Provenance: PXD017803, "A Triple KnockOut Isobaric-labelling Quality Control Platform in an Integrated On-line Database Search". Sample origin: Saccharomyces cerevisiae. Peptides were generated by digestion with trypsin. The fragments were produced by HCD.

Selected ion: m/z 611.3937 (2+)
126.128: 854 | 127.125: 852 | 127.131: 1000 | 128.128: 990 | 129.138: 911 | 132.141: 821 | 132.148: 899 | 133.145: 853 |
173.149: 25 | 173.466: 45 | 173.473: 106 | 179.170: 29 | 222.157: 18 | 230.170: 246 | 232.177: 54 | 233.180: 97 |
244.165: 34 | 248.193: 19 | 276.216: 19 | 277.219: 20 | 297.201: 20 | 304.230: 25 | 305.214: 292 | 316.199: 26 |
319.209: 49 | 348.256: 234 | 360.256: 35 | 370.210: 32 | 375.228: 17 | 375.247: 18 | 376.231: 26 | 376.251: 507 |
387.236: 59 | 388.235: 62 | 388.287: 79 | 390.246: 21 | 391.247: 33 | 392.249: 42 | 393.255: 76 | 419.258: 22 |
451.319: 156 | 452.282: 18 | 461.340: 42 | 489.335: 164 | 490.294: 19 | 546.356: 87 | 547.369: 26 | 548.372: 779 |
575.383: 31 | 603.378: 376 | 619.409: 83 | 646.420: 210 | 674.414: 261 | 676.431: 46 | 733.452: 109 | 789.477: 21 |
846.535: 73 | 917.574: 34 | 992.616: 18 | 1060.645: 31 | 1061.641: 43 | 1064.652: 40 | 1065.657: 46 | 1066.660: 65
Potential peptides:
#1 (+304.21)-ALGGAPK(+304.21)	secure, 99%
Chemical formula: C41[13C]14H96N14[15N]2O14; Error: +2.1 ppm; Share of listed intensity explained: 28%; Backbone bonds with an ion: 6 of 6; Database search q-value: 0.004; Source protein: Protoplast secreted protein 2 (PST2, Q12335); Protein's organism: Saccharomyces cerevisiae; Neutral mass: 1220.773 Da; Order not shown by the fragments: none
Interpreted peaks:
126.128: 854 <?> | 127.125: 852 <?> | 127.131: 1000 <?> | 128.128: 990 <?> | 129.138: 911 <?> | 132.141: 821 <?> | 132.148: 899 <?> | 133.145: 853 <?> |
173.149: 25 <?> | 173.466: 45 <?> | 173.473: 106 <?> | 179.170: 29 <?> | 222.157: 18 <?> | 230.170: 246 <?> | 232.177: 54 <?> | 233.180: 97 <?> |
244.165: 34 <?> | 248.193: 19 <?> | 276.216: 19 <?> | 277.219: 20 <?> | 297.201: 20 <?> | 304.230: 25 <?> | 305.214: 292 <cleaved tag> | 316.199: 26 <?> |
319.209: 49 <?> | 348.256: 234 <a_1> | 360.256: 35 <?> | 370.210: 32 <?> | 375.228: 17 <?> | 375.247: 18 <?> | 376.231: 26 <?> | 376.251: 507 <b_1> |
387.236: 59 <?> | 388.235: 62 <?> | 388.287: 79 <?> | 390.246: 21 <?> | 391.247: 33 <?> | 392.249: 42 <?> | 393.255: 76 <?> | 419.258: 22 <?> |
451.319: 156 <y_1> | 452.282: 18 <?> | 461.340: 42 <a_2> | 489.335: 164 <b_2> | 490.294: 19 <?> | 546.356: 87 <b_3> | 547.369: 26 <b_3 isotope> | 548.372: 779 <y_2> |
575.383: 31 <a_4> | 603.378: 376 <b_4> | 619.409: 83 <y_3> | 646.420: 210 <a_5> | 674.414: 261 <b_5> | 676.431: 46 <y_4> | 733.452: 109 <y_5> | 789.477: 21 <?> |
846.535: 73 <y_6> | 917.574: 34 <?> | 992.616: 18 <?> | 1060.645: 31 <?> | 1061.641: 43 <?> | 1064.652: 40 <?> | 1065.657: 46 <?> | 1066.660: 65 <?>